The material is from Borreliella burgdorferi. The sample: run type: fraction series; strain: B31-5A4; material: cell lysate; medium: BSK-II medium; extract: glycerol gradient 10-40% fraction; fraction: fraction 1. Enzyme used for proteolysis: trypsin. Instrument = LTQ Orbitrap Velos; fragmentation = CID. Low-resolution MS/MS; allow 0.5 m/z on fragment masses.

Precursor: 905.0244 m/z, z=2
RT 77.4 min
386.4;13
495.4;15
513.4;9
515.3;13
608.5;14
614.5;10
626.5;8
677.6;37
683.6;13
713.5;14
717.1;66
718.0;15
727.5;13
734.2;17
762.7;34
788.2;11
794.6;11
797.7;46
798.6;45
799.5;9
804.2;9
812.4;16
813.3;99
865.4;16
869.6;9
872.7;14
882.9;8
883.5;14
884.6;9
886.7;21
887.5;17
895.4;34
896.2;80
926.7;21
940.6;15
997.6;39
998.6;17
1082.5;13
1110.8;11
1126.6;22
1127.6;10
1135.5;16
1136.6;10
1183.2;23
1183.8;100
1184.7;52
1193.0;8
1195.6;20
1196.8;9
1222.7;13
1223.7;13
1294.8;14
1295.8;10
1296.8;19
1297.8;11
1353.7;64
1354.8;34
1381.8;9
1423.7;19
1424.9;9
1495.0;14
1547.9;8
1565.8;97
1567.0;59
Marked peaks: y4 at 386.4 | y5 at 515.3 | y6 at 614.5 | y7 at 727.5 | y9 at 926.7 | y10 at 997.6 | y11 at 1126.6 | y12 at 1183.8 | y13 at 1296.8 | y14 at 1353.7 | y14^2 at 677.6 | y15^2 at 734.2 | y16^2 at 762.7 | y17^2 at 813.3 | y18^2 at 869.6 | b6 at 513.4 | b7 at 626.5 | b8 at 683.6 | b9 at 812.4 | b10 at 883.5 | b12 at 1082.5 | b13 at 1195.6 | b14 at 1294.8 | b15 at 1423.7 | b16 at 1495.0 | b17 at 1565.8 | b6-H2O at 495.4 | b7-H2O at 608.5 | b10-H2O at 865.4 | b17-H2O at 1547.9 | precursor-H2O^2 at 896.2 | b10 iso1 at 884.6 | y10 iso1 at 998.6 | y11 iso1 at 1127.6 | y12 iso1 at 1184.7 | b13 iso1 at 1196.8 | b14 iso1 at 1295.8 | y13 iso1 at 1297.8 | y14 iso1 at 1354.8 | b15 iso1 at 1424.9 | b17 iso1 at 1567.0
Possible sequences:
1. AITGLGLGEAKALVEAAPK: near certain
PTMs: none; Elemental formula: C81H141N21O25; Calculated mass: 1808.0407 Da; Precursor mass error: -3.6 ppm; Share of listed intensity explained: 72%; Neutral mass: 1808.034 Da; Order not fixed by the main ion series: K11-A12, P18-K19